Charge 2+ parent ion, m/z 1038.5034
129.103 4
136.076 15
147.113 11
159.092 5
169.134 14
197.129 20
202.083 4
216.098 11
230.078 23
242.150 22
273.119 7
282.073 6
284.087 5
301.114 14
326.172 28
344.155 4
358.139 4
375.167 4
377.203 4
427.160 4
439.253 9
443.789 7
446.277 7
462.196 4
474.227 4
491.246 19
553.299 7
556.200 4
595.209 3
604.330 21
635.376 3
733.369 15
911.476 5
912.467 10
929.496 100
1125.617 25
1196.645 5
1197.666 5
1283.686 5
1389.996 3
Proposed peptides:
#1 NDAGNTGYSAPVPVELNTEK [99%]
Modifications: none; Elemental formula: C88H138N24O34; Calculated monoisotopic mass: 2074.9807 Da; Matched intensity: 84%; Bonds covered: 12 of 19; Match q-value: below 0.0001; From protein: OmpA-like domain-containing protein (HMPREF9195_00885, A0AA87NSX2); Protein positions: 776-795; Neutral mass: 2074.992 Da
Ion assignments: y1+ 147.11, y3+ 377.20, y4+ 491.25, y5+ 604.33, y6+ 733.37, y8+ 929.50, y10+ 1125.62, y11+ 1196.65, y12+ 1283.69, b2+ 230.08, b3+ 301.11, b4+ 358.14, y1-H2O+ 129.10, y8-H2O+ 911.48, y8-NH3+ 912.47, b3-NH3+ 284.09, b6-NH3+ 556.20, a2+ 202.08, a3+ 273.12, PV-CO internal 169.13, PV internal 197.13, NT internal 216.10, PVE internal 326.17, AGNT internal 344.16, PVEL internal 439.25, PVELN internal 553.30, PVPVEL internal 635.38, imm. Y 136.08

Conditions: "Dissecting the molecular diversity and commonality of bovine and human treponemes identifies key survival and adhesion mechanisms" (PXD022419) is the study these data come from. Conditions of this sample: material: cell pellet. The peptides result from digestion with trypsin. Mass spectrometer: Q Exactive.